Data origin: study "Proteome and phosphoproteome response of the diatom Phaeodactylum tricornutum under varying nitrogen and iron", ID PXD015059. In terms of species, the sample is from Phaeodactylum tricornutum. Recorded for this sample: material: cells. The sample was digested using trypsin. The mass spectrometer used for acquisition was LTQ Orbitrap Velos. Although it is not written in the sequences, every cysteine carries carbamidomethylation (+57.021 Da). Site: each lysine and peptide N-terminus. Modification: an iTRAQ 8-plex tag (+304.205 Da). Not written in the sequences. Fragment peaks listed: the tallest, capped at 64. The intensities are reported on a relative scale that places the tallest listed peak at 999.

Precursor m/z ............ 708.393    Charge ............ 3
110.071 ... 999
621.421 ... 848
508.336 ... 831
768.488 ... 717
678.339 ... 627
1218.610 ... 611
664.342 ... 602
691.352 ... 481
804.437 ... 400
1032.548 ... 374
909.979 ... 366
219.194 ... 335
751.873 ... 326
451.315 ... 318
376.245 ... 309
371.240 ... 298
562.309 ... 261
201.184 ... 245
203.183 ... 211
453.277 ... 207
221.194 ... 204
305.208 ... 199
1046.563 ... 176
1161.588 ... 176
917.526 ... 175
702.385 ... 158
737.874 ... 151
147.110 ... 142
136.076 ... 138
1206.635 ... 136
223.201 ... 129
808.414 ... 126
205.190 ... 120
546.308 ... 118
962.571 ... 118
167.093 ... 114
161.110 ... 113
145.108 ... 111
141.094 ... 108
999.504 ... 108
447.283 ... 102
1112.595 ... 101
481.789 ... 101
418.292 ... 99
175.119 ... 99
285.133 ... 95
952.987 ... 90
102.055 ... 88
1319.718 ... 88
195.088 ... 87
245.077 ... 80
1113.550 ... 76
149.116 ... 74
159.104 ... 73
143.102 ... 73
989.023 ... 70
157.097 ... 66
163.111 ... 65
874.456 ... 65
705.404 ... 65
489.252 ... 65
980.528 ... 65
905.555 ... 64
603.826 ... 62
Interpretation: AADEIIDEGHFIGK
How sure: 99%
Modified residues: only the fixed ones
Elemental formula: C81[13C]14H151N23[15N]2O29
Calculated monoisotopic mass: 2122.1520 Da
Bond coverage: 13 of 13
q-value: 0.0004
Organism: Phaeodactylum tricornutum
Observed mass: 2122.157 Da
Explained peaks: 110.071 imm H; 621.421 y3+; 508.336 y2+; 768.488 y4+; 678.339 b10++; 1218.610 b9+; 691.352 b4+; 804.437 b5+; 1032.548 b7+; 751.873 b11++; 451.315 y1+; 376.245 b1+; 562.309 b3+; 453.277 y5++; 1161.588 b8+; 917.526 b6+; 702.385 prec-H2O+++; 1206.635 y8+; 808.414 b12++; 546.308 y7++; 962.571 y6+; 167.093 int. GH-CO; 447.283 b2+; 481.789 y6++; 285.133 int. HF; 102.055 imm E; 1319.718 y9+; 195.088 int. GH; 245.077 int. DE; 874.456 y13++; 905.555 y5+; 603.826 y8++